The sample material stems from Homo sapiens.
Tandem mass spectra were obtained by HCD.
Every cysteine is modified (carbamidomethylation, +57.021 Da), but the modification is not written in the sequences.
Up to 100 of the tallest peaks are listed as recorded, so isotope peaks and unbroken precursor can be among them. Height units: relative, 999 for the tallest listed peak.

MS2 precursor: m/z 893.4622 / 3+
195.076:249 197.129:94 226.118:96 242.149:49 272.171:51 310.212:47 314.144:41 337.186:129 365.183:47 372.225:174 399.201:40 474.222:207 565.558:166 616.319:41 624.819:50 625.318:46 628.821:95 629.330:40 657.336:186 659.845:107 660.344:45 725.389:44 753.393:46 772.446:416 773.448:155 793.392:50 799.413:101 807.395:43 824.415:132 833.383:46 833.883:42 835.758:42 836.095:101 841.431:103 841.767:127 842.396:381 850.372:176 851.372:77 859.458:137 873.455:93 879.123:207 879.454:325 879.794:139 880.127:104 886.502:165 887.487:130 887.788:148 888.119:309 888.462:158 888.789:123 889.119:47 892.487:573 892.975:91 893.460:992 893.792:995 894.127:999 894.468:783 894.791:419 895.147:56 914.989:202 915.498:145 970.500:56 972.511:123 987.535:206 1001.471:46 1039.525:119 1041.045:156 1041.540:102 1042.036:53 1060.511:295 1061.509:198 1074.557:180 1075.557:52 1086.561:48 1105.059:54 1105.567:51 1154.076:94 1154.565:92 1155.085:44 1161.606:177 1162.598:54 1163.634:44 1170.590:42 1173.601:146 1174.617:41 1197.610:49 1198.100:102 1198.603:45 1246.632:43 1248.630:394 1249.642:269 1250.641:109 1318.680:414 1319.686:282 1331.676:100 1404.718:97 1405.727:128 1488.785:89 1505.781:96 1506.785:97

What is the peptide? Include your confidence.
[+43.0058]-LQNAQHDPLLTGVSSSTNPFRPQK, probability 99%

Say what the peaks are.
226.118 [internal-PQ]; 314.144 [internal-QNA]; 372.225 [y(3)+]; 399.201 [b(3)+]; 474.222 [b(8)++]; 616.319 [y(11)-NH3++]; 624.819 [y(11)++]; 625.318 [y(11)++ iso1]; 628.821 [b(11)-H2O++]; 657.336 [b(12)-H2O++]; 753.393 [y(14)++]; 772.446 [y(6)+]; 773.448 [y(6)+ iso1]; 841.431 [y(23)+++]; 841.767 [y(23)+++ iso1]; 850.372 [b(7)+]; 851.372 [b(7)+ iso1]; 886.502 [y(7)+]; 887.788 [parent-NH3+++]; 888.119 [parent-NH3+++ iso1]; 893.460 [parent+++]; 893.792 [parent+++ iso1]; 894.127 [parent+++ iso2]; 894.468 [parent+++ iso3]; 914.989 [y(17)++]; 915.498 [y(17)++ iso1]; 970.500 [y(8)-NH3+]; 972.511 [y(18)++]; 987.535 [y(8)+]; 1041.045 [y(19)++]; 1041.540 [y(19)++ iso1]; 1042.036 [y(19)++ iso2]; 1060.511 [b(9)+]; 1061.509 [b(9)+ iso1]; 1074.557 [y(9)+]; 1075.557 [y(9)+ iso1]; 1105.059 [y(20)++]; 1105.567 [y(20)++ iso1]; 1154.076 [b(21)++]; 1161.606 [y(10)+]; 1173.601 [b(10)+]; 1197.610 [y(22)++]; 1248.630 [y(11)+]; 1249.642 [y(11)+ iso1]; 1250.641 [y(11)+ iso2]; 1331.676 [b(12)+]; 1404.718 [y(13)+]; 1405.727 [y(13)+ iso1]; 1505.781 [y(14)+]; 1506.785 [y(14)+ iso1]